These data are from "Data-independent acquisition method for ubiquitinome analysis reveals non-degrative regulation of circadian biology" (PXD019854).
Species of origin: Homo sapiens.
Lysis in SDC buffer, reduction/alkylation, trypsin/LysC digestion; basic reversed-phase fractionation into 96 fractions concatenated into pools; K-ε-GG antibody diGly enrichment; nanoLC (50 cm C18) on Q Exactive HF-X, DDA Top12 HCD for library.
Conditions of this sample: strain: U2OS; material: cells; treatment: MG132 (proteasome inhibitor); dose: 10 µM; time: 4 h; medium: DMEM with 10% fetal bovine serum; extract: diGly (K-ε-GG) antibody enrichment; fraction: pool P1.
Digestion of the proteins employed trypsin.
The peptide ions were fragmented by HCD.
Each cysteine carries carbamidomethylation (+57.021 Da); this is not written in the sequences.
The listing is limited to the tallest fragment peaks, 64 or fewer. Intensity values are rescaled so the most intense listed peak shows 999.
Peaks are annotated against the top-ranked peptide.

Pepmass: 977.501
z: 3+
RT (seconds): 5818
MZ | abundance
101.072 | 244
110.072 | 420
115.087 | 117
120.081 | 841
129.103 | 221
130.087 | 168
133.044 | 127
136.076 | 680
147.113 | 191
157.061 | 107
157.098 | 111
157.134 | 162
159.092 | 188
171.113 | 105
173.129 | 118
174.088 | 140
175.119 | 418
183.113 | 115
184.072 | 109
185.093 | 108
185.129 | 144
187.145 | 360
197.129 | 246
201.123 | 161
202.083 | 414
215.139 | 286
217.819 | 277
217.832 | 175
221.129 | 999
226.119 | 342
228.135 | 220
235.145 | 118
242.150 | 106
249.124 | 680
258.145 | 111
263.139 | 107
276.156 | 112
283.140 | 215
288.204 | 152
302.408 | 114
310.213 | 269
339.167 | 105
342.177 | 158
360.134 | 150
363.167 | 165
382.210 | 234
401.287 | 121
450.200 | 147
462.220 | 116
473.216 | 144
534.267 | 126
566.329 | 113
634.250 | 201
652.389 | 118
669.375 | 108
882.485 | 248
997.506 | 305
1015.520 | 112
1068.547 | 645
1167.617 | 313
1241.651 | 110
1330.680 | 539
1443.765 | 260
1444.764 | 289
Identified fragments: y1 +R = 175.119, y2 +I = 288.204, y3 +L = 401.287, y5 +NH = 652.389, y7 +TE = 882.485, y8 +D = 997.506, y9 +A = 1068.547, y10 +V = 1167.617, y11 +Y = 1330.680, y12 +I = 1443.765, b2 +TF = 249.124, b3 +N = 363.167, b4 +S = 450.200, b10 = 1015.520, y6-H2O^2 = 382.210, a2 = 221.129, int. GV-CO = 129.103, int. GV = 157.098, int. AI-CO = 157.134, int. VA = 171.113, int. NS-CO = 174.088, int. NS-H2O = 184.072, int. SP = 185.093, int. AI = 185.129, int. NS = 202.083, int. PQ = 226.119, int. NI = 228.135, int. YV-CO = 235.145, int. YV = 263.139, int. PQG = 283.140, int. NNI = 342.177, int. MNN = 360.134, int. IMNN = 473.216, int. PQGVAI = 566.329, Q immonium = 101.072, H immonium = 110.072, F immonium = 120.081, Y immonium = 136.076, y12 M+1 = 1444.764
Peptide call: TFNSPQGVAIMNNIIYVADTENHLIR [99%]
Modifications: none
Calculated mass: 2929.4756 Da
Intensity explained: 73%
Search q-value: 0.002
Taxon: Homo sapiens
Measured neutral mass: 2929.481 Da
Cleavage: one end was not made by the enzyme